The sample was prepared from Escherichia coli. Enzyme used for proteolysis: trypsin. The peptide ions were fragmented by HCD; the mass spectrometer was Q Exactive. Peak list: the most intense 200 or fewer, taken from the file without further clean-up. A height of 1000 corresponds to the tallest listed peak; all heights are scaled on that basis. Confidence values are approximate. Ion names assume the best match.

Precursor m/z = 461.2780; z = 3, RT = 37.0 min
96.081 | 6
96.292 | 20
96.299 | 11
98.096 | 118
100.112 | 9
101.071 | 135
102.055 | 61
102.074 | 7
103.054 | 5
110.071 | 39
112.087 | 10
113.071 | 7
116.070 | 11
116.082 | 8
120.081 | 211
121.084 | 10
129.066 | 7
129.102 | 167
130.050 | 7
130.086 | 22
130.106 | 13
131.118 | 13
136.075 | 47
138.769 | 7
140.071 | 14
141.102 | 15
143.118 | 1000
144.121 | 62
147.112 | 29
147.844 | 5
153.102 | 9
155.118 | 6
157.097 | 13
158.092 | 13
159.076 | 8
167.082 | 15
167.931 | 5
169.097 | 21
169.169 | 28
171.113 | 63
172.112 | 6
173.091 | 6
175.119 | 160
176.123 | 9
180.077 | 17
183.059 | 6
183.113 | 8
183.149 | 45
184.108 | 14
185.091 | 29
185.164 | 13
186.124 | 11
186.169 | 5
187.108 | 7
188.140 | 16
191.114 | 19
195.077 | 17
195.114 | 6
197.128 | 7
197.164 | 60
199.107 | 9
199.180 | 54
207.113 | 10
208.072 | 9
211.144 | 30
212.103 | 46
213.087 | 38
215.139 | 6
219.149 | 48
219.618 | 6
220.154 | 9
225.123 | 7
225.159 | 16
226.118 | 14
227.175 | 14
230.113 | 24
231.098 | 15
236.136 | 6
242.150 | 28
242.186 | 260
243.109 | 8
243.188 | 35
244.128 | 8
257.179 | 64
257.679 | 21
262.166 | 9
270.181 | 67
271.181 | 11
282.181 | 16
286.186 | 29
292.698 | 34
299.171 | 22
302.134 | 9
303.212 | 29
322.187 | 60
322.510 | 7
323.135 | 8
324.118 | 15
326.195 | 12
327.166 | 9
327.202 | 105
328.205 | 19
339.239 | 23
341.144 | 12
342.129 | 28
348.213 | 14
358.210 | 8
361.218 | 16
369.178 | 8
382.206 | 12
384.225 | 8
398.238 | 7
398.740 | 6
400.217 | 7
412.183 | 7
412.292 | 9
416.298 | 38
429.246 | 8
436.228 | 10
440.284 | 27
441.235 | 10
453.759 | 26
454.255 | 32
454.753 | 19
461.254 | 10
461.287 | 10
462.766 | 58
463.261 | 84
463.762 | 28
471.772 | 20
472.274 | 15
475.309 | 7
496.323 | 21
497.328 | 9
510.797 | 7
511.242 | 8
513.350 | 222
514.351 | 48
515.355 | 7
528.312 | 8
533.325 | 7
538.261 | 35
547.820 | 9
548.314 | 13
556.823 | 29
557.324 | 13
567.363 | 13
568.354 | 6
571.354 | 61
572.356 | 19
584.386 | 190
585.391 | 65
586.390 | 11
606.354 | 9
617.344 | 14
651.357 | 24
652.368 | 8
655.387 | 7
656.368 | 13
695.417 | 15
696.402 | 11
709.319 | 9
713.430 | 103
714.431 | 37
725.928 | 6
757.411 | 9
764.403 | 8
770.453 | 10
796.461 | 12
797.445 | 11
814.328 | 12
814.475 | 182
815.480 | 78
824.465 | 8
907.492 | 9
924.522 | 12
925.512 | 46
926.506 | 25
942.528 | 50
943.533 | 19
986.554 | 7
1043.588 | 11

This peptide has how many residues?
A total of 12 residues.

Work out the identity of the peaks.
175.119 y1 +R; 303.212 y2 +K; 416.298 y3 +L; 513.350 y4 +P; 257.179 y4^2; 584.386 y5 +A; 292.698 y5^2; 713.430 y6 +E; 814.475 y7 +T; 942.528 y8 +Q; 471.772 y8^2; 528.312 y9^2 +L; 556.823 y10^2 +G; 606.354 y11^2 +V; 171.113 b1 +[Carbamidomethyl]-I; 270.181 b2 +V; 327.202 b3 +G; 440.284 b4 +L; 158.092 y1-NH3; 286.186 y2-NH3; 496.323 y4-NH3; 567.363 y5-NH3; 695.417 y6-H2O; 696.402 y6-NH3; 348.213 y6-H2O^2; 796.461 y7-H2O; 797.445 y7-NH3; 924.522 y8-H2O; 925.512 y8-NH3; 463.261 y8-NH3^2; 547.820 y10-H2O^2; 548.314 y10-NH3^2; 652.368 b6-NH3; 143.118 a1; 242.186 a2; 412.292 a4; 129.102 internal-VG-CO; 141.102 internal-AP-CO; 157.097 internal-VG; 169.097 internal-AP; 183.149 internal-PL-CO; 211.144 internal-PL; 212.103 internal-QT-H2O; 213.087 internal-TE-H2O; 230.113 internal-QT; 231.098 internal-TE; 242.150 internal-LQ; 282.181 internal-APL; 299.171 internal-GLQ; 302.134 internal-TEA; 339.239 internal-PLK; 398.238 internal-VGLQ; 400.217 internal-GLQT; 101.071 imm Q; 102.055 imm E; 112.087 imm R-NH3; 102.074 imm Q isotope; 130.106 internal-VG-CO isotope; 144.121 a1 isotope; 176.123 y1 isotope; 243.188 a2 isotope; 257.679 y4^2 isotope; 271.181 b2 isotope; 328.205 b3 isotope; 463.762 y8-NH3^2 isotope; 472.274 y8^2 isotope; 497.328 y4-NH3 isotope; 514.351 y4 isotope; 515.355 y4 2nd isotope; 557.324 y10^2 isotope; 585.391 y5 isotope; 586.390 y5 2nd isotope; 714.431 y6 isotope; 815.480 y7 isotope; 943.533 y8 isotope

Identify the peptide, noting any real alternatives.
[Carbamidomethyl]-IVGLQTEAPLKR (confidence 90%)

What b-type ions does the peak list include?
b1, b2, b3 and b4.

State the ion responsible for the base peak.
At m/z 143.118: a1, corresponding to the first residue (I), charge 1+, minus CO.

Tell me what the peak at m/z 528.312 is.
The identity of the m/z 528.312 peak is y9^2: the last 9 residues (LQTEAPLKR), charge 2+.

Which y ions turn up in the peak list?
y1, y2, y3, y4, y5, y6, y7, y8, y9, y10 and y11.